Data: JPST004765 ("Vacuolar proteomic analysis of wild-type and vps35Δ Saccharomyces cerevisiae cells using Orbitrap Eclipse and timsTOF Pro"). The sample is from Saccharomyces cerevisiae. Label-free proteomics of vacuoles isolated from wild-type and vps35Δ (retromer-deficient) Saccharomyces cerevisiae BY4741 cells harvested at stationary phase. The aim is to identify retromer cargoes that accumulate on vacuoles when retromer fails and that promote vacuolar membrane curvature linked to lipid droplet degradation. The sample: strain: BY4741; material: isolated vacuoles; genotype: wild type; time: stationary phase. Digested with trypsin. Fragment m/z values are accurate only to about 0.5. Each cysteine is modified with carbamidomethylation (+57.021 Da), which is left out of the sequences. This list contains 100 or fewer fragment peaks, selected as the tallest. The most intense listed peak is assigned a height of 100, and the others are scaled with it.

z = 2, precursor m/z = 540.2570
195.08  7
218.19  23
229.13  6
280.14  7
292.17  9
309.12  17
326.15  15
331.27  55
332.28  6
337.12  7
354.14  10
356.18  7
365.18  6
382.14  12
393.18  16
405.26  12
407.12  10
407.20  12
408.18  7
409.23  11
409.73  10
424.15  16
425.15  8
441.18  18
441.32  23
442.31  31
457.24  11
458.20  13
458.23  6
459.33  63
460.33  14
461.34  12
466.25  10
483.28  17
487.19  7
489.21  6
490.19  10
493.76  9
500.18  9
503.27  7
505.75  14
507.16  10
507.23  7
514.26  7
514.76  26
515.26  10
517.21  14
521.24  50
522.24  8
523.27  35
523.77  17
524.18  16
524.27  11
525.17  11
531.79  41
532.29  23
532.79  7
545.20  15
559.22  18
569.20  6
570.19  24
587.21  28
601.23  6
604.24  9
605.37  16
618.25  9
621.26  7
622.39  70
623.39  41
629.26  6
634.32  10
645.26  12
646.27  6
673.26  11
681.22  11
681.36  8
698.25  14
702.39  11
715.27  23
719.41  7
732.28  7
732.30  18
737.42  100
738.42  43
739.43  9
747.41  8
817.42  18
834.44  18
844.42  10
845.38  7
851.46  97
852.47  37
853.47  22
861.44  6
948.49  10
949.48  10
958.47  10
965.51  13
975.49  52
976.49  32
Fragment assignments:
218.19	y2 +AK
331.27	y3 +I
459.33	y4 +Q
622.39	y5 +Y
737.42	y6 +D
851.46	y7 +N
965.51	y8 +N
483.28	y8^2+
229.13	b2 +NN
458.20	b4 +ND
621.26	b5 +Y
442.31	y4-NH3
605.37	y5-NH3
719.41	y6-H2O
948.49	y8-NH3
326.15	b3-NH3
441.18	b4-NH3
604.24	b5-NH3
732.30	b6-NH3
844.42	b7-H2O
834.44	y7-NH3 or a7
460.33	y4 M+1
738.42	y6 M+1
852.47	y7 M+1
Top candidate: NNNDYQIAK
Assignment confidence: very high
Modified residues: none
Chemical formula: C45H70N14O17
Calculated mass: 1078.5043 Da
Precursor mass error: -4.5 ppm
Share of listed intensity explained: 40%
Backbone bonds with an ion: 7 of 8
From protein: Sterol 24-C-methyltransferase ERG6 (ERG6, P25087)
Precursor neutral mass: 1078.499 Da
Peptide ends: one end was not made by the enzyme